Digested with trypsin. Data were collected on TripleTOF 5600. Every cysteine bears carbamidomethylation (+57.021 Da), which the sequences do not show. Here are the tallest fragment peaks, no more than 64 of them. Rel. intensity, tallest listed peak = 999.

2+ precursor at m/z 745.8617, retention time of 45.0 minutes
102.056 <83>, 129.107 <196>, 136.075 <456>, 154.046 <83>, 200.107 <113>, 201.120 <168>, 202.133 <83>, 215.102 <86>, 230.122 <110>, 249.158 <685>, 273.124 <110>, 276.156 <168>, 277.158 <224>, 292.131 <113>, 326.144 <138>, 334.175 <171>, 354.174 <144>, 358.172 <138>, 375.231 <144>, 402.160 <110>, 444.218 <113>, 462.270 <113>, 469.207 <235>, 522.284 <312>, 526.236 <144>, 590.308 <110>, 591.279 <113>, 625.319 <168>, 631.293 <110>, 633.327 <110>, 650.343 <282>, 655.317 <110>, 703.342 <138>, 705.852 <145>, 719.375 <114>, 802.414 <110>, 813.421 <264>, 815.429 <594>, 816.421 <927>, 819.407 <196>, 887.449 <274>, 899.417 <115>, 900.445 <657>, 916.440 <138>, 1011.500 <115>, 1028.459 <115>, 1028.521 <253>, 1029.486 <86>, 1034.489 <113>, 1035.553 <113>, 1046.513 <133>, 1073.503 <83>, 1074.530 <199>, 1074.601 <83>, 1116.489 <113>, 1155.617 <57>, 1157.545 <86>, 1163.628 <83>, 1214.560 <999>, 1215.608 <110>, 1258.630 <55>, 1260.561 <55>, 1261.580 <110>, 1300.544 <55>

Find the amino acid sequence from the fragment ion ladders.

Charge 2+ and m/z 745.8617 put the neutral mass of the precursor at 1489.709 Da.

For the y series, read from the C-terminus and start from water plus a proton (19.018):
y2 276.156: +257.138 = a mass that would fit E + K, or R + T
y3 375.231: +99.075 = V
y4 522.284: +147.053 = F
y5 650.343: +128.059 = Q
y6 813.421: +163.078 = Y
y7 900.445: +87.024 = S
y8 1028.521: +128.076 = Q
y9 1157.545: +129.024 = E
y10 1214.560: +57.015 = G
Last y ion to MH+: 276.16 = a mass that would fit L/I + Y

b ladder, starting at 1.007 for a proton, read from the N-terminus:
b2 277.158: +276.151 = a mass that would fit L/I + Y
b3 334.175: +57.017 = G
b5 591.279: +257.104 = a mass that would fit A + W, or E + Q
b? 1116.489: +525.210 = a stretch that the mass alone does not identify
Last b -> MH+ - H2O (whole peptide): 356.22 = a stretch that the mass alone does not identify

What the steps support is [276.151 Da]GEQSYQFV[257.138 Da]; they leave the rest open.

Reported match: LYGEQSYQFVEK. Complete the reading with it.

The gap of 276.151 is LY, calculated 276.147.
The gap of 257.138 is EK, calculated 257.138.
Whole peptide: calculated 1489.709 Da, measured 1489.709.

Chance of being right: 0.99
Identified fragments:
102.056,imm E
136.075,imm Y
249.158,a2
276.156,y2
277.158,b2
292.131,YQ internal
334.175,b3
375.231,y3
402.160,GEQS internal
522.284,y4
591.279,b5
633.327,y5-NH3
650.343,y5
813.421,y6
900.445,y7
1028.521,y8
1116.489,b9
1157.545,y9
1214.560,y10